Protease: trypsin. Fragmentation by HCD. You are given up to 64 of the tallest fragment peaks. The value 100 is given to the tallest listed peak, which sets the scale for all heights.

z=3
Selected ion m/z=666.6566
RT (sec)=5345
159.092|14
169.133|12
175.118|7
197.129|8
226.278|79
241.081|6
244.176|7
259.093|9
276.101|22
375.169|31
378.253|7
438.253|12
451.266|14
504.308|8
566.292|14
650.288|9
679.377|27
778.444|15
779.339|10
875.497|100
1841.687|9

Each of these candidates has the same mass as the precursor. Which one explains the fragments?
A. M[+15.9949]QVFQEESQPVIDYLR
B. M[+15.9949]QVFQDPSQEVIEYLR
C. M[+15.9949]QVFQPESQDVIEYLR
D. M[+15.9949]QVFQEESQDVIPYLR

Answer: A

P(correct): 99%
Explained peaks: int. PV-CO = 169.13 | y1 = 175.12 | int. PV = 197.13 | int. EE-H2O = 241.08 | int. EE = 259.09 | b2 = 276.10 | b3 = 375.17 | y7++ = 438.25 | y3 = 451.27 | y4 = 566.29 | y5 = 679.38 | y6 = 778.44 | b6 = 779.34 | y7 = 875.50